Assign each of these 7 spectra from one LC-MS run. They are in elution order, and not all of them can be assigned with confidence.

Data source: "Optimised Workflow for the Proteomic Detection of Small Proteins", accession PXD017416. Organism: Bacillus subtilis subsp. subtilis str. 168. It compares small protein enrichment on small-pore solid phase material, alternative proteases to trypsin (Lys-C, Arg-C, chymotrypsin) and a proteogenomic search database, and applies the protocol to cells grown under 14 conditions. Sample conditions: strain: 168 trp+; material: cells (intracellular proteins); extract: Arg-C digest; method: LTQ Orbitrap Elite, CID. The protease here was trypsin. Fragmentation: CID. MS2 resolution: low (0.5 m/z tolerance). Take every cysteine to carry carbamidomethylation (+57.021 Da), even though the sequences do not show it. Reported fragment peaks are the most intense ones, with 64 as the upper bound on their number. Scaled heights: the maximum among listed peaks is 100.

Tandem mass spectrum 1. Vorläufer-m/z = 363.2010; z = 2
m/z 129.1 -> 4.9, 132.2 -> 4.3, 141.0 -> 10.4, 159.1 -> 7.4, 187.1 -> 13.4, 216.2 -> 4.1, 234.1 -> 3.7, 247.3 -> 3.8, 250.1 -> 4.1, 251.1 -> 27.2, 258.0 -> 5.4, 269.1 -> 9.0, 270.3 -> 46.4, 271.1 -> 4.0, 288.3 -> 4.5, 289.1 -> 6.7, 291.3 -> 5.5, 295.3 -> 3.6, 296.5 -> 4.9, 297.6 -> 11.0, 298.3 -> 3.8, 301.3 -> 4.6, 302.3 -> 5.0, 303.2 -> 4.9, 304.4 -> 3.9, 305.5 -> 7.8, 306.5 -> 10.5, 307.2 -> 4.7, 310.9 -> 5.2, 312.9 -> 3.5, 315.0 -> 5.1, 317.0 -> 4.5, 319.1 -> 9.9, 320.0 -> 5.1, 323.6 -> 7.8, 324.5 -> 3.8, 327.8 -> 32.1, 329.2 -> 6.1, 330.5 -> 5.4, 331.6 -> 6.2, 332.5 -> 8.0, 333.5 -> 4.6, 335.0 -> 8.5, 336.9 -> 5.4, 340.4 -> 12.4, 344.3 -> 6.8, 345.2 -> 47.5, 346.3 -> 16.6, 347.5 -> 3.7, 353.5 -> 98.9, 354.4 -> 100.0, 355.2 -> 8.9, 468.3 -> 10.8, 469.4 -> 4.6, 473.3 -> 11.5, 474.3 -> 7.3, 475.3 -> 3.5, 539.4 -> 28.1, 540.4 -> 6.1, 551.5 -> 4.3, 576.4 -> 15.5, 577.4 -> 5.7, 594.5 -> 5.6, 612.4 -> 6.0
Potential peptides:
  ADAAKHL	almost certain
Modified residues: none | Intensity explained: 41% | Observed mass: 724.387 Da | Order not shown by the fragments: none
Identified fragments:
132.2 → y1
269.1 → y2
468.3 → y4
539.4 → y5
270.3 → y5 2+
327.8 → y6 2+
187.1 → b2
329.2 → b4
251.1 → y2-H2O
576.4 → b6-H2O
159.1 → a2
354.4 → p-H2O 2+
469.4 → y4 iso1
540.4 → y5 iso1

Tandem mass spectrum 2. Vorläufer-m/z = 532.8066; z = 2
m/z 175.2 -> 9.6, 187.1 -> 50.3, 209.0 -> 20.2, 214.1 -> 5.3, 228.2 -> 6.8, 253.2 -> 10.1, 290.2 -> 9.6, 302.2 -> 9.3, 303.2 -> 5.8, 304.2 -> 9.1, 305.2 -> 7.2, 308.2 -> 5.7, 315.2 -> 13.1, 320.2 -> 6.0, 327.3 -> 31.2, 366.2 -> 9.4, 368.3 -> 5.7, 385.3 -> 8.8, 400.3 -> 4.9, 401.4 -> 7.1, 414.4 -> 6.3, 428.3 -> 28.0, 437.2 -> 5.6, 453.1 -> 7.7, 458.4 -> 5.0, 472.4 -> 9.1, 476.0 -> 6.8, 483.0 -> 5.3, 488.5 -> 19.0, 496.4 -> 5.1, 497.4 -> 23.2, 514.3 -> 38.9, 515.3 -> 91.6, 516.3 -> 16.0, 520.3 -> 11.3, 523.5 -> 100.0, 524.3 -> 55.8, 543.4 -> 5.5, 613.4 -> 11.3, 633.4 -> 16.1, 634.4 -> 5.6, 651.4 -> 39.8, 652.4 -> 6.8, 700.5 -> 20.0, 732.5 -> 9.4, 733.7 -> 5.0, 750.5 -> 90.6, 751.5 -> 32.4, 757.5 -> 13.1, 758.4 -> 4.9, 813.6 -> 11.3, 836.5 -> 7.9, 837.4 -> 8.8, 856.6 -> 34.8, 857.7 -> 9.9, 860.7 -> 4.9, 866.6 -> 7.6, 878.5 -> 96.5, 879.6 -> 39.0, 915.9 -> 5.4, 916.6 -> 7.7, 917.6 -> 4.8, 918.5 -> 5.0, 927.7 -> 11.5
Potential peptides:
  HAVETIVKPA	almost certain
Modified residues: none | Intensity explained: 55% | Observed mass: 1063.599 Da | Order not shown by the fragments: T5-I6
Identified fragments:
187.1 → y2
315.2 → y3
414.4 → y4
757.5 → y7
856.6 → y8
927.7 → y9
209.0 → b2
308.2 → b3
437.2 → b4
651.4 → b6
750.5 → b7
878.5 → b8
488.5 → b9 2+
290.2 → b3-H2O
520.3 → b5-H2O
633.4 → b6-H2O
732.5 → b7-H2O
860.7 → b8-H2O
523.5 → p-H2O 2+
634.4 → b6-H2O iso1
652.4 → b6 iso1
751.5 → b7 iso1
758.4 → y7 iso1
857.7 → y8 iso1
879.6 → b8 iso1

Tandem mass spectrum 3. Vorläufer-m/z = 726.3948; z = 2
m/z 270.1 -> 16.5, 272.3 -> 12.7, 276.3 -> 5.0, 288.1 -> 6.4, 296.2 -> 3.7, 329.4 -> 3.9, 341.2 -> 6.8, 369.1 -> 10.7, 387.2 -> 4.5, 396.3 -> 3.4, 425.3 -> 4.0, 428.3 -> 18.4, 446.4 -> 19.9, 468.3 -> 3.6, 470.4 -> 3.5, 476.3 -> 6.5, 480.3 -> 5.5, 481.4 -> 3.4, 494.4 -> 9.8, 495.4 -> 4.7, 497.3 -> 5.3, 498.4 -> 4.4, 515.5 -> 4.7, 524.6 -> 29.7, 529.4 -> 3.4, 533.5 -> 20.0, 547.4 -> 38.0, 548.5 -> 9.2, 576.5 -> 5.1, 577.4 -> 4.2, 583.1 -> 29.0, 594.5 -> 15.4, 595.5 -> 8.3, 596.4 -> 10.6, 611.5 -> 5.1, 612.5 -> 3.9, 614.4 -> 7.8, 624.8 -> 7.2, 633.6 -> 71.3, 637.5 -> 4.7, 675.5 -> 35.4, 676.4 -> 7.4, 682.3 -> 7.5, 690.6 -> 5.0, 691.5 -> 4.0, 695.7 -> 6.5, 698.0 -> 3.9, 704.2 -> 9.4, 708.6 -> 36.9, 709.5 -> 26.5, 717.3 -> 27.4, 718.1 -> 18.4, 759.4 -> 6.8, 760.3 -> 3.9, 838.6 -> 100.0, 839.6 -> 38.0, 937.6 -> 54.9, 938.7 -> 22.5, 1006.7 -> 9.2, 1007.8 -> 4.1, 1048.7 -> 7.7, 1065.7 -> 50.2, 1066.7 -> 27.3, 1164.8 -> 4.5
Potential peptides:
  GETVQVYKTGITR	almost certain
Modified residues: none | Intensity explained: 69% | Observed mass: 1450.775 Da | Order not shown by the fragments: G10-I11, T12-R13
Identified fragments:
276.3 → y2
446.4 → y4
547.4 → y5
675.5 → y6
838.6 → y7
937.6 → y8
1065.7 → y9
533.5 → y9 2+
1164.8 → y10
583.1 → y10 2+
633.6 → y11 2+
698.0 → y12 2+
288.1 → b3
387.2 → b4
614.4 → b6
1006.7 → b9
428.3 → y4-H2O
529.4 → y5-H2O
1048.7 → y9-NH3
270.1 → b3-H2O
497.3 → b5-H2O
596.4 → b6-H2O
759.4 → b7-H2O
717.3 → p-H2O 2+
548.5 → y5 iso1
676.4 → y6 iso1
839.6 → y7 iso1
938.7 → y8 iso1
1007.8 → b9 iso1
1066.7 → y9 iso1

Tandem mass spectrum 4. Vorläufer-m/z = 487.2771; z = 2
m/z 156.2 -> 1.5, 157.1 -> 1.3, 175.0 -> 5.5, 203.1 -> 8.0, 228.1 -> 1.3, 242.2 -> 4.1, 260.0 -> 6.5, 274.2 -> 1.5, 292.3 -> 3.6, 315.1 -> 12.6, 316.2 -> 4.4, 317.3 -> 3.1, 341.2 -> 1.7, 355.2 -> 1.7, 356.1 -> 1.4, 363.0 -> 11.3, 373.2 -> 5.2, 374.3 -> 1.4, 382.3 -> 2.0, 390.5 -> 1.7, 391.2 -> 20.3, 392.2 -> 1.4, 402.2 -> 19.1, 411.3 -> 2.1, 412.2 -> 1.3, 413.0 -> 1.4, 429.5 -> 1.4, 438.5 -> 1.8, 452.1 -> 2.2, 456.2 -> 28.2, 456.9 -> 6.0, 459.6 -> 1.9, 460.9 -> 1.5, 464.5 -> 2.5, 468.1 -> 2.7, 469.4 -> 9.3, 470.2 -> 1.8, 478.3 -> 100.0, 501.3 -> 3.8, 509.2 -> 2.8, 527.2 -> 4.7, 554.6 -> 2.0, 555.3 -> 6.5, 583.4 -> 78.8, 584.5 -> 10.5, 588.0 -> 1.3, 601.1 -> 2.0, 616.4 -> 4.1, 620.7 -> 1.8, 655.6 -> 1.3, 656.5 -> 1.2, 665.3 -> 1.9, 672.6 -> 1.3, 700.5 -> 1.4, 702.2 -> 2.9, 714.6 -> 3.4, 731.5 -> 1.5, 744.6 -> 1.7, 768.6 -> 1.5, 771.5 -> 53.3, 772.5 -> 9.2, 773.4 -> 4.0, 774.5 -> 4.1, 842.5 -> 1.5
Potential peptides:
  TTGMPIVVR	almost certain
Modified residues: none | Intensity explained: 63% | Observed mass: 972.540 Da | Order not shown by the fragments: P5-R9
Identified fragments:
583.4 → y5
292.3 → y5 2+
714.6 → y6
771.5 → y7
203.1 → b2
260.0 → b3
391.2 → b4
469.4 → y4-NH3
242.2 → b3-H2O
478.3 → p-H2O 2+
392.2 → b4 iso1
584.5 → y5 iso1
772.5 → y7 iso1

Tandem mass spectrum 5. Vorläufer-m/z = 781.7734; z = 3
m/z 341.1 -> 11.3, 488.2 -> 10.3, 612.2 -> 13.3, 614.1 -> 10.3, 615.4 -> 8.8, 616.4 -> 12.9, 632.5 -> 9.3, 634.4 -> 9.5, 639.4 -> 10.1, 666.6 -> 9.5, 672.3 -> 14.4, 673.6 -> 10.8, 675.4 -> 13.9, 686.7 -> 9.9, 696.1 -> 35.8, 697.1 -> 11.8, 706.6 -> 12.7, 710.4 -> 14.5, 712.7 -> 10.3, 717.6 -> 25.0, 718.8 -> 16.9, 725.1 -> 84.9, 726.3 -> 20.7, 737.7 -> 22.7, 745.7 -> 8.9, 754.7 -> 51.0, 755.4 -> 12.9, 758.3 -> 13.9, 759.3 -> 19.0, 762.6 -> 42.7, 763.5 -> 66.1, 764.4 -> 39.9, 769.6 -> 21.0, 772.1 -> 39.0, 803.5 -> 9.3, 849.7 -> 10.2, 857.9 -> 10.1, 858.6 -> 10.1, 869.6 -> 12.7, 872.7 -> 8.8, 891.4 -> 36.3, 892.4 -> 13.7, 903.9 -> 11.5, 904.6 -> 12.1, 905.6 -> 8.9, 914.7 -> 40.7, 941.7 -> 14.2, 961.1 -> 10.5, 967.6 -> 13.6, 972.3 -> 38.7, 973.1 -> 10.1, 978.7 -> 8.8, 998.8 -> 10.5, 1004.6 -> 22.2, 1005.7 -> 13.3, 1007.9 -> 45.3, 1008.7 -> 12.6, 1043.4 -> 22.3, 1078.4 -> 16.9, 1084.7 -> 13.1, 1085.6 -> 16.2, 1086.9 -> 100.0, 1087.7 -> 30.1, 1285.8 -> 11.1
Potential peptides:
  AVSAADLQLKVNKLESTQTAVR as its M+1 isotope	more likely than not
  AVSAADIQLKVNKLESTQTAVR as its M+1 isotope	less likely
These differ only by I and L, which have the same mass.
Observed mass: 2342.298 Da (M+1 peak)
Identified fragments, assuming the first:
675.4 → y6
762.6 → y7
891.4 → y8
1004.6 → y9
673.6 → y12 2+
737.7 → y13 2+
857.9 → y15 2+
914.7 → y16 2+
972.3 → y17 2+
1007.9 → y18 2+
672.3 → y18 3+
1043.4 → y19 2+
696.1 → y19 3+
1086.9 → y20 2+
725.1 → y20 3+
869.6 → b9
1084.7 → b21 2+
892.4 → y8 iso1
1005.7 → y9 iso1

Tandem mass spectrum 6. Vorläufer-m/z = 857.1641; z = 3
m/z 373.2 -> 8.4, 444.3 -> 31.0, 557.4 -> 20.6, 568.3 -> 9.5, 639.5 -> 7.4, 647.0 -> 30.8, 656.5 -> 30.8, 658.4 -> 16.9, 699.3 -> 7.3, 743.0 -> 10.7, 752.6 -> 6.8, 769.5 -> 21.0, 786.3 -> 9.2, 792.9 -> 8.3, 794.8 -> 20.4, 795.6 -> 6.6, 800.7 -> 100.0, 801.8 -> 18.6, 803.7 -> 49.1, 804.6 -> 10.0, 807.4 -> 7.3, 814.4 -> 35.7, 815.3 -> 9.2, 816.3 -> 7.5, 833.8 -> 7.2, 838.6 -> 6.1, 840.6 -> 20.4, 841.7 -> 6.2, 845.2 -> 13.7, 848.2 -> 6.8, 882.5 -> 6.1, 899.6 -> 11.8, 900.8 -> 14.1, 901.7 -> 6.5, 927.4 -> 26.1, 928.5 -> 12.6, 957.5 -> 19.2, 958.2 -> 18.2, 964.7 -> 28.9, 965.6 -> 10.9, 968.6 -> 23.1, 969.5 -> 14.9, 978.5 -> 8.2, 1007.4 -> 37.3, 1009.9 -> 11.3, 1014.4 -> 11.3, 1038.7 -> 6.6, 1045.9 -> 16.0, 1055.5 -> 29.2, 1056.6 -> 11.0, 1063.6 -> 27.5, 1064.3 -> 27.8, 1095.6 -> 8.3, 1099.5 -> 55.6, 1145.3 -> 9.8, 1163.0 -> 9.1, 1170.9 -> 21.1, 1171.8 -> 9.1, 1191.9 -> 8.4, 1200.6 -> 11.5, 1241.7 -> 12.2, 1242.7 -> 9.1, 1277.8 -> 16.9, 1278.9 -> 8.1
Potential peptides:
  GIPLVEKINPESPNIQAIVIAPTR	highly likely
Modified residues: none | Intensity explained: 54% | Observed mass: 2568.470 Da | Order not shown by the fragments: G1-I2, P3-V5, E6-N9, P10-S12, P13-I15, P22-R24
Identified fragments:
373.2 → y3
444.3 → y4
557.4 → y5
656.5 → y6
769.5 → y7
840.6 → y8
968.6 → y9
647.0 → y12 2+
803.7 → y15 2+
1045.9 → y19 2+
1200.6 → y22 2+
800.7 → y22 3+
964.7 → b9
1277.8 → b12
957.5 → b18 2+
1007.4 → b19 2+
1063.6 → b20 2+
1099.5 → b21 2+
752.6 → y7-NH3
841.7 → y8 iso1
965.6 → b9 iso1
969.5 → y9 iso1
1278.9 → b12 iso1

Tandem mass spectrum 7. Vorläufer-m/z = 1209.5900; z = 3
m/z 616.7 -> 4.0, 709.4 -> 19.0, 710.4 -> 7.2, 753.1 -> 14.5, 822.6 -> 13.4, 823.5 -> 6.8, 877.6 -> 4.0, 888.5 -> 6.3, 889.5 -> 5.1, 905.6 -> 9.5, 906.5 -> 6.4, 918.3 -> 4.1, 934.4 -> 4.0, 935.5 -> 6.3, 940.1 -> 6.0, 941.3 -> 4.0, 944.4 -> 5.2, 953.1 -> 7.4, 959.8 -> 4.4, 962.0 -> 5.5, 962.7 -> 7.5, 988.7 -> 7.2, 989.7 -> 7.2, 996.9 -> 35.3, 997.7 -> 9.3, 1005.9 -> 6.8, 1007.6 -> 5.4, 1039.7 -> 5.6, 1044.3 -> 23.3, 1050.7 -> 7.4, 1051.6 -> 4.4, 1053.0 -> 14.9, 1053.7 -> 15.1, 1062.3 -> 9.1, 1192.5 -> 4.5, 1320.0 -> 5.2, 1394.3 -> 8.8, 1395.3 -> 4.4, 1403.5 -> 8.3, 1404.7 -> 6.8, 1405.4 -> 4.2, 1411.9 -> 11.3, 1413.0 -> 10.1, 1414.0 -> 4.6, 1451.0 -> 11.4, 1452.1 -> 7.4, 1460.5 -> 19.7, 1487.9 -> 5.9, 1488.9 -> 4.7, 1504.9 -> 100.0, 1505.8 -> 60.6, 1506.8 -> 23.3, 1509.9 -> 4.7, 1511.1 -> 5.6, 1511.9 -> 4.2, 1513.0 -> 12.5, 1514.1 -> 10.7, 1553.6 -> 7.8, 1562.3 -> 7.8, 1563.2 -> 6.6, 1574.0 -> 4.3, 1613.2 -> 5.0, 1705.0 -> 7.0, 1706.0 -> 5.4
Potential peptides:
  SATDEMALGIIHAAQDQGLSIPEDLDIIGFDNTR	highly likely
Modified residues: none | Intensity explained: 53% | Observed mass: 3625.748 Da | Order not shown by the fragments: S1-I10, I11-Q15, D16-G18, S20-I21, P22-L25, G29-R34
Identified fragments:
709.4 → y6
822.6 → y7
935.5 → y8
1050.7 → y9
1504.9 → y13
753.1 → y13 2+
1705.0 → y15
1320.0 → y24 2+
1509.9 → b15
905.6 → b18 2+
962.0 → b19 2+
1062.3 → b21 2+
1403.5 → b27 2+
996.9 → b20-H2O 2+
1053.0 → b21-H2O 2+
1394.3 → b27-H2O 2+
1451.0 → b28-H2O 2+
710.4 → y6 iso1
823.5 → y7 iso1
1051.6 → y9 iso1
1505.8 → y13 iso1
1706.0 → y15 iso1